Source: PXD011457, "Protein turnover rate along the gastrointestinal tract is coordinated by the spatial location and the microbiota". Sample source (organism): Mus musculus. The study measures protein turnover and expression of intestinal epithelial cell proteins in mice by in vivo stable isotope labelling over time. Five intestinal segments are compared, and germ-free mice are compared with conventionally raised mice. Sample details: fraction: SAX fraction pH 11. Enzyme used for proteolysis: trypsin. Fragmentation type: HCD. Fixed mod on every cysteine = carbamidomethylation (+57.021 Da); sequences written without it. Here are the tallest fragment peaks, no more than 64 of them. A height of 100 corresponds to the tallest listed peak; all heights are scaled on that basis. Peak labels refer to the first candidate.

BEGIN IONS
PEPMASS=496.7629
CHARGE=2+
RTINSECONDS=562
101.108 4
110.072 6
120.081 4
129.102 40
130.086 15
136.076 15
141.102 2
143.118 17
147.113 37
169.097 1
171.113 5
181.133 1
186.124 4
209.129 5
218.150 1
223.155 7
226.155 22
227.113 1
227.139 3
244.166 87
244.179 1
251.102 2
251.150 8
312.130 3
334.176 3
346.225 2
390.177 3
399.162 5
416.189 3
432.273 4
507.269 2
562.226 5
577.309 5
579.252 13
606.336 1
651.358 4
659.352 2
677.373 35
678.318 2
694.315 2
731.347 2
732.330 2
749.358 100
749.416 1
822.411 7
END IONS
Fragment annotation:
749.358,b7
244.166,y2
129.102,y1-18
147.113,y1
226.155,y2-18
143.118,a2
136.076,Y immonium
130.086,y1-17
822.411,y7
171.113,b2
577.309,b5
101.108,K immonium
227.139,y2-17
334.176,b3
416.189,internal-SRGD
732.330,b7-17
659.352,y6
251.102,internal-YS
731.347,b7-18
Best hit: AVYSRGDPK, 0.99
Mods: none; Error: +2.6 ppm; Bond coverage: 5 of 8; Species: Mus musculus